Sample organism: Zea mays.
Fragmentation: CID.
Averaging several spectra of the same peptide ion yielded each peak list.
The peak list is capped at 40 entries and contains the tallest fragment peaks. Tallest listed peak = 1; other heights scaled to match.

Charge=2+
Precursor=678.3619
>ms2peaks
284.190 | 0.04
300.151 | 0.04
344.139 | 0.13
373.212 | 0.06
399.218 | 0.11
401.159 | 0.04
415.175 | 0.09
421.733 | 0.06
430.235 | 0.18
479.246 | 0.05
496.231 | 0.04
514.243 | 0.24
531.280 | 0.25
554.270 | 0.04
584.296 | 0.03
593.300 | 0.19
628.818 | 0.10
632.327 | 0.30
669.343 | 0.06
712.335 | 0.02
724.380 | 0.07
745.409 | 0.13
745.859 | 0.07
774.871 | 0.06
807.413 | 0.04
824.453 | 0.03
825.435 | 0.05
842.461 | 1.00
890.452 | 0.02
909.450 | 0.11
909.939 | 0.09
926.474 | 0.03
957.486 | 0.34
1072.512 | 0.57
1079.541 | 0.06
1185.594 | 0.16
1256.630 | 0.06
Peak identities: 373.212 y3 +PTR; 430.235 y4 +G; 531.280 y5 +T; 632.327 y6 +T; 745.409 y7 +L; 842.461 y8 +P; 421.733 y8^2; 957.486 y9 +D; 479.246 y9^2; 1072.512 y10 +D; 1185.594 y11 +I; 593.300 y11^2; 1256.630 y12 +A; 628.818 y12^2; 284.190 b3 +VAI; 399.218 b4 +D; 514.243 b5 +D; 724.380 b7 +PL; 926.474 b9 +TT; 824.453 y8-H2O; 584.296 y11-H2O^2; 496.231 b5-H2O; 807.413 b8-H2O; 669.343 precursor-H2O^2; 300.151 int AID; 344.139 int IDD; 415.175 int AIDD
Leading candidate: VAIDDPLTTGPTR
Certainty: 99%
PTMs: none
Elemental formula: C58H98N16O21
Calculated monoisotopic mass: 1354.7092 Da
Share of listed intensity explained: 89%